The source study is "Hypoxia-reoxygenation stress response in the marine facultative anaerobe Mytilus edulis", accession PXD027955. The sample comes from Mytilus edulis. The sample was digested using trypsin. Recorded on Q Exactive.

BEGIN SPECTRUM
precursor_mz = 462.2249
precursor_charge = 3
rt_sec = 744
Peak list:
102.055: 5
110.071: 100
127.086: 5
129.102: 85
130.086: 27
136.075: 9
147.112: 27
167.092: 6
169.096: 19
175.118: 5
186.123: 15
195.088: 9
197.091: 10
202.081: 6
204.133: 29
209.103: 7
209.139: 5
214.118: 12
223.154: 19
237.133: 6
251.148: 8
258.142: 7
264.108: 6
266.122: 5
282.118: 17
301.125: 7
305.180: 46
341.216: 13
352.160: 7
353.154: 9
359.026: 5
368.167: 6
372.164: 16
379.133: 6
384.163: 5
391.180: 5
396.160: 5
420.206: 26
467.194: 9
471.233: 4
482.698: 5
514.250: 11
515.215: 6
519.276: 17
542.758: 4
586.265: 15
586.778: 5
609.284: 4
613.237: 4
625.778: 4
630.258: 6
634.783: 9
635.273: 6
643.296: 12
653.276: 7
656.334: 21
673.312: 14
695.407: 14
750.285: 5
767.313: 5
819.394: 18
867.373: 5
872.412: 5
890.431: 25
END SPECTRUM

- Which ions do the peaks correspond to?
  147.112 = y1 +K, 204.133 = y2 +G, 305.180 = y3 +T, 420.206 = y4 +D, 519.276 = y5 +V, 656.334 = y6 +H, 819.394 = y7 +Y, 890.431 = y8 +A, 514.250 = y9^2 +H, 542.758 = y10^2 +G, 643.296 = y12^2 +NS, 214.118 = b2 +VN, 129.102 = y1-H2O, 130.086 = y1-NH3, 634.783 = y12-NH3^2, 197.091 = b2-NH3, 186.123 = a2, 167.092 = int(GH-CO), 195.088 = int(GH), 202.081 = int(NS), 209.103 = int(HA), 209.139 = int(HV-CO), 237.133 = int(HV), 264.108 = int(SGH-H2O), 266.122 = int(GHA), 282.118 = int(SGH), 352.160 = int(HVD), 353.154 = int(SGHA), 372.164 = int(HAY), 396.160 = int(NSGH), 471.233 = int(AYHV), 110.071 = immonium H, 136.075 = immonium Y

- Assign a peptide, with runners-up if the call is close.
  VNSGHAYHVDTGK (99%)

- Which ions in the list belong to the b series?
  b2.

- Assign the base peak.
  The ion at m/z 110.071 is immonium H, corresponding to the immonium ion of histidine.

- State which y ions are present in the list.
  y1, y2, y3, y4, y5, y6, y7, y8, y9, y10 and y12.